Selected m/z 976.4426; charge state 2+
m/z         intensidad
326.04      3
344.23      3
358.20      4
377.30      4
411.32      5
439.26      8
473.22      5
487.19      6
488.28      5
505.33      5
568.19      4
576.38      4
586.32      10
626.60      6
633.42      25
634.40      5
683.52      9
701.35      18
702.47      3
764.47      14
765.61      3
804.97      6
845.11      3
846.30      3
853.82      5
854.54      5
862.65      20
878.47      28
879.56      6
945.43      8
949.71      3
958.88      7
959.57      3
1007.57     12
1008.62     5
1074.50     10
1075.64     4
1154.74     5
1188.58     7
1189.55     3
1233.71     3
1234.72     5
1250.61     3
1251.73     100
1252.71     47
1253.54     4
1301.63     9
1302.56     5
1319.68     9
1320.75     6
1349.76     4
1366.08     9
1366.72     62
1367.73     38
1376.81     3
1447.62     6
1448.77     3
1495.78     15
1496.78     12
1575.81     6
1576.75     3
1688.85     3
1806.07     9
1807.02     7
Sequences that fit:
  EVDLEDPFENMGAQMVK, confident, 99%
Modified residues: none | Intensity explained: 84% | Cleavages seen: 13 of 16 | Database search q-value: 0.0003 | Precursor neutral mass: 1950.871 Da | Residues whose order the peaks leave open: E1-V2, M15-K17
Peak identities:
- b3, 344.23
- y3, 377.30
- b4-H2O, 439.26
- y4, 505.33
- b5-H2O, 568.19
- y5, 576.38
- b5, 586.32
- y11(2+), 626.60
- y6, 633.42
- y6 13C, 634.40
- b6, 701.35
- b6 13C, 702.47
- y7, 764.47
- y7 13C, 765.61
- y14(2+), 804.97
- y15(2+), 862.65
- y8, 878.47
- y8 13C, 879.56
- b8, 945.43
- y9, 1007.57
- y9 13C, 1008.62
- b9, 1074.50
- b9 13C, 1075.64
- y10, 1154.74
- b10, 1188.58
- b10 13C, 1189.55
- y11-H2O, 1233.71
- y11-NH3, 1234.72
- y11, 1251.73
- y11 13C, 1252.71
- b11-H2O, 1301.63
- b11, 1319.68
- b11 13C, 1320.75
- y12-NH3, 1349.76
- y12, 1366.72
- y12 13C, 1367.73
- b13, 1447.62
- b13 13C, 1448.77
- y13, 1495.78
- y13 13C, 1496.78
- b14, 1575.81
- b14 13C, 1576.75
- b15-H2O, 1688.85

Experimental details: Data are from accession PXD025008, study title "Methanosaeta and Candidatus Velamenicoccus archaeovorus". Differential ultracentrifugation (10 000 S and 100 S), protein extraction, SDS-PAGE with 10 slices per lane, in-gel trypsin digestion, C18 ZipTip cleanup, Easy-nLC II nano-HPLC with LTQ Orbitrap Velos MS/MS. Sample details: run type: fraction series; organism: Methanosaeta and Candidatus Velamenicoccus archaeovorus (enrichment culture); material: cells; medium: methanogenic medium with limonene as carbon source; fraction: gel slice 10. The protease used was trypsin. MS/MS on LTQ Orbitrap Velos, fragmentation by CID. Fragment masses are of low resolution, good to about 0.5 m/z.